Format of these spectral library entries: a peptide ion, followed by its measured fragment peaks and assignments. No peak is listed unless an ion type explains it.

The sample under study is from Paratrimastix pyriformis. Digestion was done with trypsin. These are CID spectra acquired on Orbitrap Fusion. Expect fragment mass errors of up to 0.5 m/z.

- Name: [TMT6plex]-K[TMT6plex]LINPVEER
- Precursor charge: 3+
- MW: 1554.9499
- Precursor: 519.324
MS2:
175.24 15 "y1"
304.29 35 "y2"
350.93 12 "b2++"
407.31 16 "b3++"
464.50 45 "b4++"
513.28 29 "b5++"
562.45 22 "b6++"
626.90 100 "b7++"
629.26 12 "y5"
691.59 31 "b8++"
743.36 17 "y6"
Reliability: firm

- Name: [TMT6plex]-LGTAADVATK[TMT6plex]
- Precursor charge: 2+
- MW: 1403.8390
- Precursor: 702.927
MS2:
315.37 11 "a1"
343.32 16 "b1"
376.30 17 "y1"
400.43 7 "b2"
473.32 8 "a3"
477.32 24 "y2"
501.41 16 "b3"
544.39 3 "a4"
548.39 19 "y3"
554.50 2 "b4-H2O"
572.28 21 "b4"
625.33 9 "b5-H2O"
629.37 4 "y4-H2O"
643.33 16 "b5"
647.38 99 "y4"
648.51 9 "y4 isotope"
693.98 65 "p-H2O++"
745.39 2 "y5-NH3"
758.46 100 "b6"
759.54 6 "b6 isotope"
762.45 16 "y5"
763.52 3 "y5 isotope"
833.53 29 "y6"
834.47 2 "y6 isotope"
857.51 19 "b7"
858.42 2 "b7 isotope"
904.64 28 "y7"
928.51 17 "b8"
1005.59 8 "y8"
1011.58 2 "b9-H2O"
1029.63 5 "b9"
1062.75 46 "y9"
Reliability: firm

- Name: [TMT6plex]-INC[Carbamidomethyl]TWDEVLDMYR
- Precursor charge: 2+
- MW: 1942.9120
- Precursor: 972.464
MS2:
315.28 11 "a1"
321.17 5 "y2-NH3"
338.16 4 "y2"
343.35 18 "b1"
457.30 13 "b2"
458.33 4 "b2 isotope"
469.20 100 "y3"
470.18 29 "y3 isotope"
584.22 12 "y4"
585.24 4 "y4 isotope"
589.44 11 "a3"
617.28 10 "b3"
690.34 7 "a4"
697.38 10 "y5"
698.40 5 "y5 isotope"
718.34 22 "b4"
719.31 6 "b4 isotope"
796.35 20 "y6"
876.60 7 "a5"
904.45 18 "b5"
905.52 11 "b5 isotope"
907.35 5 "y7-H2O"
925.48 87 "y7"
1019.52 88 "b6"
1040.48 7 "y8"
1148.62 32 "b7"
1226.67 18 "y9"
1227.69 13 "y9 isotope"
1247.69 18 "b8"
1327.70 13 "y10"
1360.80 10 "b9"
1458.79 9 "b10-NH3"
1475.82 62 "b10"
1487.68 6 "y11"
1584.72 4 "y12-NH3"
1601.72 24 "y12"
1606.83 7 "b11"
1769.87 3 "b12"
Reliability: firm

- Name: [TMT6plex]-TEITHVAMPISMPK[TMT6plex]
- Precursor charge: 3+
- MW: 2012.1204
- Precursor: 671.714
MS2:
376.28 4 "y1"
406.30 19 "b5++"
451.26 23 "y6++"
455.76 23 "b6++"
473.34 68 "y2"
474.42 5 "y2 isotope"
491.24 100 "b7++"
516.79 7 "y7++"
556.83 88 "b8++"
604.27 11 "y3"
691.33 22 "y4"
696.41 19 "b11-H2O++"
705.42 15 "b11++"
761.97 58 "b12-H2O++"
770.98 17 "b12++"
804.50 6 "y5"
811.43 5 "b5"
901.56 75 "y6"
910.48 3 "b6"
981.59 6 "b7"
1103.66 8 "y8"
1104.60 1 "y8 isotope"
1112.71 19 "b8"
1113.69 3 "b8 isotope"
Reliability: firm

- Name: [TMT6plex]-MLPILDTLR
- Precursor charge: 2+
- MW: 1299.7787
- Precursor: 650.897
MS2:
271.24 3 "y2-NH3"
288.15 2 "y2"
333.23 8 "a1"
361.21 35 "b1"
362.16 1 "b1 isotope"
371.19 2 "y3-H2O"
389.33 74 "y3"
390.19 3 "y3 isotope"
446.33 10 "a2"
474.30 47 "b2"
475.47 4 "b2 isotope"
487.18 2 "y4-NH3"
504.28 5 "y4"
505.17 1 "y4 isotope"
571.45 3 "b3"
641.95 21 "p-H2O++"
684.37 18 "b4"
685.42 2 "b4 isotope"
797.48 14 "b5"
810.46 2 "y7-NH3"
827.44 61 "y7"
828.59 6 "y7 isotope"
912.63 100 "b6"
940.51 23 "y8"
995.62 4 "b7-H2O"
1013.73 11 "b7"
1108.71 2 "b8-H2O"
1126.67 8 "b8"
Reliability: firm